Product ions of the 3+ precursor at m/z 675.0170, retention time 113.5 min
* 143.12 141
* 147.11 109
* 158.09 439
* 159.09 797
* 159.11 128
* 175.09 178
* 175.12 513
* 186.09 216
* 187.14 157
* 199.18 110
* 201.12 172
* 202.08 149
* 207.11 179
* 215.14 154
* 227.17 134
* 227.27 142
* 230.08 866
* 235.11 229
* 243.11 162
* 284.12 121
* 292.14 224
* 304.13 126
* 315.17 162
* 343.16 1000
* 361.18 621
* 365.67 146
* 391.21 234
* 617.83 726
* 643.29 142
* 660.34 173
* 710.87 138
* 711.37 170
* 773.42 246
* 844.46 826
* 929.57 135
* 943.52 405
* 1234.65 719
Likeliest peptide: NDLLFWPGHVALALDGER (prob. 0.99)
PTMs: none; Calculated monoisotopic mass: 2022.0323 Da; From protein: NLP/P60 protein (Pden_2708, A1B5J8); Position in protein: 219-236; Measured neutral mass: 2022.029 Da
Fragment matches: 175.12 = y1, 361.18 = y3, 660.34 = y6, 773.42 = y7, 844.46 = y8, 943.52 = y9, 1234.65 = y12, 617.83 = y12++, 710.87 = y13++, 230.08 = b2, 343.16 = b3, 158.09 = y1-NH3, 202.08 = a2, 315.17 = a3, 199.18 = int LL-CO, 227.17 = int LL, 292.14 = int PGH, 391.21 = int PGHV, 159.09 = immonium W, 711.37 = y13++ isotope

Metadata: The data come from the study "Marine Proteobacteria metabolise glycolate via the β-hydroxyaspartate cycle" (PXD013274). Organism of origin: Paracoccus denitrificans PD1222. Sample conditions: strain: PD1222; material: cells; time: mid-exponential phase; extract: SDS lysate, tryptic peptides (SP3). Enzyme used for proteolysis: trypsin. The instrument used was Q Exactive.